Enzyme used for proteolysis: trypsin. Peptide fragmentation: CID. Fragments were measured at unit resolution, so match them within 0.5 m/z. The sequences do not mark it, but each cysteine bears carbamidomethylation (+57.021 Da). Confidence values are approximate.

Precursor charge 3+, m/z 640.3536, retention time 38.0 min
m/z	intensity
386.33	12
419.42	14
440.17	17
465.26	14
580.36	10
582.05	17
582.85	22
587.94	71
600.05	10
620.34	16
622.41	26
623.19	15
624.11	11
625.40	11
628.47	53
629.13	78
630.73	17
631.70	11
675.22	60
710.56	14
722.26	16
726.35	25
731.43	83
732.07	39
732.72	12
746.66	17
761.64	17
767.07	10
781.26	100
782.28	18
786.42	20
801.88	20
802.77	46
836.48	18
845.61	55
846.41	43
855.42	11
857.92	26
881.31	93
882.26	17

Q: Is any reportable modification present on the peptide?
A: No, there is none to report.

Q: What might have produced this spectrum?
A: SAAEVLADHGLEPIKLGAK [highly likely, 90%]

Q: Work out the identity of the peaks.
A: b5-18 440.17, y11^2 582.05, y17^3 587.94, y13^2 675.22, y7 726.35, y14^2 731.43, y15^2 781.26, y16^2 845.61, y8 855.42, y17^2 881.31